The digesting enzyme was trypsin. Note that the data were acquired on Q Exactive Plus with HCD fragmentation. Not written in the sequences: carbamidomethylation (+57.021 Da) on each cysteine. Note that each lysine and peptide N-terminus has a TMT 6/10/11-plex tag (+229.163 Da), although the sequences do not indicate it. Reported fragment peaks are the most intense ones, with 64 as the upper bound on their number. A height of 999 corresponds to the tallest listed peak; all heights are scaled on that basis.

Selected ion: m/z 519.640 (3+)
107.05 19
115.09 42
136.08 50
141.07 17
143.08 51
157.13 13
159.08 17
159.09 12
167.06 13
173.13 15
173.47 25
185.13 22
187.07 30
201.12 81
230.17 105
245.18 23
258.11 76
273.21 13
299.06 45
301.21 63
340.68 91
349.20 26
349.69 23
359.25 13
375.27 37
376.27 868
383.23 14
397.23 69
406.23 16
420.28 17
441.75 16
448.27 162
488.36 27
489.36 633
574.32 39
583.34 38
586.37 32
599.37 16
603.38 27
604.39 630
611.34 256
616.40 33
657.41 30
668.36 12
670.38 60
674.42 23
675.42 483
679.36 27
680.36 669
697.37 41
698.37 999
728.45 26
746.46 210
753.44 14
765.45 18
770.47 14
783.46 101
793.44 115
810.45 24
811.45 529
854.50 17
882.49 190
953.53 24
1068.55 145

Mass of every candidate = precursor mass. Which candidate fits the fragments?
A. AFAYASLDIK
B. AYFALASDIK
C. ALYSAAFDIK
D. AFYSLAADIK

Option D. Count the b and y ions that match: 8 for A, 8 for B, 7 for C and 14 for D.

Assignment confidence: 99%
Peak annotations: 698.37 [b(4)], 376.27 [y(1)], 680.36 [b(4)-H2O], 489.36 [y(2)], 604.39 [y(3)], 811.45 [b(5)], 675.42 [y(4)], 611.34 [b(3)], 746.46 [y(5)], 882.49 [b(6)], 448.27 [b(2)], 1068.55 [b(8)], 793.44 [b(5)-H2O], 230.17 [tag ion], 783.46 [a(5)], 201.12 [internal SL], 258.11 [internal AAD], 301.21 [b(1)], 670.38 [a(4)], 143.08 [internal AA], 136.08 [imm(Y)], 115.09 [internal AA-CO], 583.34 [a(3)], 586.37 [y(3)-H2O], 657.41 [y(4)-H2O], 187.07 [internal AD], 728.45 [y(5)-H2O], 953.53 [b(7)], 245.18 [y(2)++], 185.13 [internal LA], 854.50 [a(6)], 420.28 [a(2)], 159.08 [internal AD-CO], 173.13 [internal SL-CO], 273.21 [a(1)], 157.13 [internal LA-CO], 359.25 [y(1)-NH3]